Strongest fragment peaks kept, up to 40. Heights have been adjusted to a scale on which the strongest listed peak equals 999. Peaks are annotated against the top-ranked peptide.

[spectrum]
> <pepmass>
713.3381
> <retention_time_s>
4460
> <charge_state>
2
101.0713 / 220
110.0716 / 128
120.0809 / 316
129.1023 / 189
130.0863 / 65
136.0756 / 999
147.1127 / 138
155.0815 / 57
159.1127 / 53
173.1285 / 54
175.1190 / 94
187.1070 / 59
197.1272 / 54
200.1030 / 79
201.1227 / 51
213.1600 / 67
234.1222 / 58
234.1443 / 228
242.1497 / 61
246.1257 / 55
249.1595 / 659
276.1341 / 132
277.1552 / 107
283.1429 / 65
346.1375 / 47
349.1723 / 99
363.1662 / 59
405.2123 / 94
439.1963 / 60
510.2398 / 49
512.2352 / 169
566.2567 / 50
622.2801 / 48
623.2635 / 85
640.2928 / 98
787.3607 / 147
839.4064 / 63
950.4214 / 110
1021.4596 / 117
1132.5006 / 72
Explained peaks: 147.1127: y1; 234.1443: y2; 349.1723: y3; 512.2352: y4; 640.2928: y5; 787.3607: y6; 950.4214: y7; 1021.4596: y8; 277.1552: b2; 405.2123: b3; 129.1023: y1-H2O; 130.0863: y1-NH3; 623.2635: y5-NH3; 1132.5006: y9-NH3; 566.2567: y9-H2O^2; 622.2801: b5-NH3; 249.1595: a2; 200.1030: internal QA; 242.1497: internal IQ; 276.1341: internal FQ; 363.1662: internal QAY; 439.1963: internal YFQ; 101.0713: Q immonium; 120.0809: F immonium; 136.0756: Y immonium
What it could be:
1. YIQAYFQYDSK (confidence 0.99)
Modifications: none
Elemental formula: C68H92N14O20
Calculated mass: 1424.6612 Da
Bonds covered: 9 of 10
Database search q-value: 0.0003
Order not fixed by the main ion series: Y1-I2

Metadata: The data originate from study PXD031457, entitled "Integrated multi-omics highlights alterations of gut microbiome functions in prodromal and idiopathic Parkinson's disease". Experimental condition: organism: human gut metagenome; material: feces. The sample was digested using trypsin. Measurements were performed with Q Exactive HF as the instrument.